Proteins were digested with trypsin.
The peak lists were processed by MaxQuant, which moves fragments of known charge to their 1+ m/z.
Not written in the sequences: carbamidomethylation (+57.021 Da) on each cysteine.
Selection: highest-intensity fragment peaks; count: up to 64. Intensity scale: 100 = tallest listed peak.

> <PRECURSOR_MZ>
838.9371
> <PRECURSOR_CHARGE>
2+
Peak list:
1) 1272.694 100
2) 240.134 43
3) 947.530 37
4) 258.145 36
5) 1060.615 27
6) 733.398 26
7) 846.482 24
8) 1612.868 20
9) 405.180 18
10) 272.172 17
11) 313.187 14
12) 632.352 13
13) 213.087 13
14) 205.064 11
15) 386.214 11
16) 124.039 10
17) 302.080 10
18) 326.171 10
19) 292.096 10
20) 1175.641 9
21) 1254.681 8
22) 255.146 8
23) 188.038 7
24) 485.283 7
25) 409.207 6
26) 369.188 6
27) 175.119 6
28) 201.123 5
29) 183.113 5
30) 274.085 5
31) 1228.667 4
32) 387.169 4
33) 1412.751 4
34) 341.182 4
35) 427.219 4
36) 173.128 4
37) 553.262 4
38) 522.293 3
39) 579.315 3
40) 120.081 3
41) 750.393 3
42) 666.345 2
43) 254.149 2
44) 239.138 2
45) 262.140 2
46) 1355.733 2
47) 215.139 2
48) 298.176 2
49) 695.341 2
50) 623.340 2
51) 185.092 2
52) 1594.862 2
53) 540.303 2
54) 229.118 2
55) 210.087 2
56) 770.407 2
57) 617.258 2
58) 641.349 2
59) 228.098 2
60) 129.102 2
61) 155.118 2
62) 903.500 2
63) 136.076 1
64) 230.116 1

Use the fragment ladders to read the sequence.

Since the precursor at m/z 838.9371 has charge 2+, its neutral mass is 1675.860 Da.

The y series is read from the C-terminus and starts from water plus a proton (19.018):
y1 175.119: +156.101 = R
y2 272.172: +97.053 = P
y3 386.214: +114.042 = N
y4 485.283: +99.069 = V
y5 632.352: +147.069 = F
y6 733.398: +101.046 = T
y7 846.482: +113.084 = L/I
y8 947.530: +101.048 = T
y9 1060.615: +113.085 = L/I
y10 1175.641: +115.026 = D
y11 1272.694: +97.053 = P
Step from the last y ion to MH+: 404.17 = a gap (residues unknown)

b series from the N-terminal end, starting value H+ (1.007):
b2 201.123: +200.116 = a gap, perhaps L/I + S, or T + V
b3 258.145: +57.022 = G
b4 405.180: +147.035 = M(+15.99)
b6 617.258: +212.078 = a gap, perhaps D + P

Combined: <200.116>GM(ox)PDLTLTFVNPR. These steps give only the mass of each gap. I and L are not distinguished.

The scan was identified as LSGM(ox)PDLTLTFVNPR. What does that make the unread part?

LS weighs 200.116, for the gap of 200.116.
Peptide mass: 1675.860 Da (calculated).

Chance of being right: 0.99
Annotation:
120.08,imm(F)
173.13,a2
175.12,y1
183.11,b2-H2O
185.09,internal PD-CO
201.12,b2
205.06,internal GM(ox)
213.09,internal PD
215.14,internal LT
229.12,internal DL
240.13,b3-H2O
255.15,y2-NH3
258.15,b3
272.17,y2
274.09,internal SGM(ox)-H2O
292.10,internal SGM(ox)
326.17,internal PDL
341.18,b4-CH4SO
369.19,y3-NH3
386.21,y3
387.17,b4-H2O
405.18,b4
427.22,internal PDLT
485.28,y4
522.29,y9-NH3^2+
540.30,internal PDLTL
553.26,b6-CH4SO
579.32,y10-H2O^2+
617.26,b6
632.35,y5
641.35,internal PDLTLT
666.35,b7-CH4SO
733.40,y6
846.48,y7
947.53,y8
1060.62,y9
1175.64,y10
1254.68,y11-H2O
1272.69,y11
1355.73,y12-CH4SO
1412.75,y13-CH4SO